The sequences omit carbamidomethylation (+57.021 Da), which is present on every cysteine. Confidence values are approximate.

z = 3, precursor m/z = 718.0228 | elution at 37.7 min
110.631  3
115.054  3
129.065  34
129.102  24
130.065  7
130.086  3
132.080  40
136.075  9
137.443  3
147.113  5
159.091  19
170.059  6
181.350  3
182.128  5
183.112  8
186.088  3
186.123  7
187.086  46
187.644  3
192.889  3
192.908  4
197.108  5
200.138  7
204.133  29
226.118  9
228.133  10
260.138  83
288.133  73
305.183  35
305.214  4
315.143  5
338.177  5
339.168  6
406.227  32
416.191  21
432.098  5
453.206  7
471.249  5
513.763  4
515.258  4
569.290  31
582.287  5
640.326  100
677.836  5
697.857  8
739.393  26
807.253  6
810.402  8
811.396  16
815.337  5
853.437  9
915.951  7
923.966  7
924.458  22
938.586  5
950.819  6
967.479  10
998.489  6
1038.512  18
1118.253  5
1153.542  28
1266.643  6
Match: TWQVQDKIDANNVAYTTGK - near certain
Modified residues: none
Formula: C94H146N26O32
Intensity explained: 66%
Species: Homo sapiens
Precursor neutral mass: 2151.047 Da
Order not fixed by the main ion series: T1-W2, Q5-D6, K7-I8
What each peak is:
y1-H2O 129.102
y1-NH3 130.086
Imm-Y 136.075
y1 147.113
Imm-W 159.091
int. AN 186.088
y2-H2O 186.123
int. QV-CO 200.138
y2 204.133
int. QV 228.133
a2 260.138
b2 288.133
y3 305.183
int. WQ 315.143
y4 406.227
b3 416.191
b4 515.258
y5 569.290
y6 640.326
y13++ 697.857
y7 739.393
y15-H2O++ 810.402
y8 853.437
y17-H2O++ 923.966
y9 967.479
y10 1038.512
y11 1153.542

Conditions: Species: Homo sapiens. Precursors were fragmented using HCD.